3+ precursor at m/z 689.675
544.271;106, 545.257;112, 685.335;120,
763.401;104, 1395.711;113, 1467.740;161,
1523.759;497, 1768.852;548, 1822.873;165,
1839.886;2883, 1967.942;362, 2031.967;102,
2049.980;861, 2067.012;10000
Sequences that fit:
- VQANMGAK[hydroxyisobutyryl]NHGVVMPDANK [very weak]
Assignments:
544.271 → y5
1395.711 → y12
1768.852 → y16
1839.886 → y17
1967.942 → y18
1523.759 → b14
1822.873 → y17-NH3
2067.012 → parent

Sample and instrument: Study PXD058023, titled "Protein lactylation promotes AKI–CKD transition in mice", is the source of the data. The biological source of the sample is Mus musculus. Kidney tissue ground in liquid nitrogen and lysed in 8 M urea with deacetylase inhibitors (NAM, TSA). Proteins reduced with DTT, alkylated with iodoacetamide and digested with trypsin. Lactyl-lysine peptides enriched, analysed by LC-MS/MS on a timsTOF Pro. Recorded for this sample: material: kidney. For digestion, trypsin was used. The instrument in this experiment was timsTOF Pro. Fragment peaks have been charge-reduced to 1+ wherever their charge could be determined.